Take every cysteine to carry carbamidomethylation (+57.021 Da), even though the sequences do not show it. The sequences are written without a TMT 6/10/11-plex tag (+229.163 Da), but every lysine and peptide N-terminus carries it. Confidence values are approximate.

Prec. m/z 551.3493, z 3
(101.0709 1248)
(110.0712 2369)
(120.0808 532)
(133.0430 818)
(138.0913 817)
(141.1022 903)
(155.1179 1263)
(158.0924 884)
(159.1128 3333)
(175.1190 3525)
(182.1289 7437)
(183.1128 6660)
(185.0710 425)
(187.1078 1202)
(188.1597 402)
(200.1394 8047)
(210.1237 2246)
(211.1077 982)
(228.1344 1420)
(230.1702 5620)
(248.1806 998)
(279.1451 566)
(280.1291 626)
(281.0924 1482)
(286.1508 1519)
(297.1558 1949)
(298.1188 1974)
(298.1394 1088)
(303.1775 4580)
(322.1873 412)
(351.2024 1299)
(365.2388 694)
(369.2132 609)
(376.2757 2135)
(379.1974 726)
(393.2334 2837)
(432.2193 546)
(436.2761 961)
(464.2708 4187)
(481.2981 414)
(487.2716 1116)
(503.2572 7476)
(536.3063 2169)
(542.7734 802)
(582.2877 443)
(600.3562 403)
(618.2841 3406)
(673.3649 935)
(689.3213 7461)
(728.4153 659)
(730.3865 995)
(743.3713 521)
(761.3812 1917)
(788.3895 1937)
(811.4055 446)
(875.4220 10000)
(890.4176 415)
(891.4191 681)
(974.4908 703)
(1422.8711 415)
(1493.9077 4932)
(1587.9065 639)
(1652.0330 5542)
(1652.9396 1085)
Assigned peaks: 101.0709 -> immonium Q, 120.0808 -> immonium F, 230.1702 -> cleaved tag, 376.2757 -> y1, 436.2761 -> a2, 464.2708 -> b2, 1652.0330 -> parent
Best match: FSQVKEVK [low, 45%]
Neutral mass: 1651.026 Da

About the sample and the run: The origin of the sample is Homo sapiens. Recorded for this sample: material: esophageal biopsy; multiplexed: Barrett's esophagus, paired adjacent normal and non-Barrett's control biopsies. Peptides were produced with trypsin as the protease. Recorded on Q Exactive HF-X. Multiply charged fragments may be listed at their singly charged m/z, since the data were charge-deconvoluted.